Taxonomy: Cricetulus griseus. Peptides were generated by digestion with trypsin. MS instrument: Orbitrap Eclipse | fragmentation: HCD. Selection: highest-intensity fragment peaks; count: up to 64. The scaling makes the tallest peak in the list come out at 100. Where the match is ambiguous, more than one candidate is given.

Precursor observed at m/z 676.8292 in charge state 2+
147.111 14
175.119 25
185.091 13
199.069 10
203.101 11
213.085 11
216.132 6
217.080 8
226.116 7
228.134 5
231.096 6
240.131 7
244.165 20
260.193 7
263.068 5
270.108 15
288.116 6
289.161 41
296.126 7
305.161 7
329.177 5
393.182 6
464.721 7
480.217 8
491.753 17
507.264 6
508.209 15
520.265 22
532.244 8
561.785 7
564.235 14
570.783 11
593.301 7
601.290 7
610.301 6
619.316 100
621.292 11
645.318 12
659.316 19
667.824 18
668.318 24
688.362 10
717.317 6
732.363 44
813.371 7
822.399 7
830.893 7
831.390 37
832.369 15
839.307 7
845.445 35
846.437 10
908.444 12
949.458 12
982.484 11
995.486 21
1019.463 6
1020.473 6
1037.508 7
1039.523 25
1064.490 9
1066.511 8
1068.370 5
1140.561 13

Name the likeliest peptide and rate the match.
DPTGHLSLQDNR, 0.99

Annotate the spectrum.
175.119 y1; 185.091 a2; 213.085 b2; 289.161 y2; 296.126 b3-H2O; 329.177 internal SLQ; 393.182 internal PTGH; 480.217 a5; 491.753 y8^2; 508.209 b5; 520.265 y9^2; 532.244 y4; 561.785 y10-H2O^2; 570.783 y10^2; 593.301 a6; 610.301 y11-H2O^2; 619.316 y11^2; 621.292 b6; 645.318 y5; 667.824 parent-H2O^2; 668.318 parent-NH3^2; 732.363 y6; 845.445 y7; 949.458 b9; 982.484 y8; 1039.523 y9; 1064.490 b10; 1140.561 y10

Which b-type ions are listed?
b2, b5, b6, b9 and b10.

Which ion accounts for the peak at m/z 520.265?
The signal at m/z 520.265 corresponds to y9^2, namely the last 9 residues (GHLSLQDNR), charge 2+.

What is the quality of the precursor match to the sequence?
Theory gives m/z 676.8313; the error is then -3.1 ppm.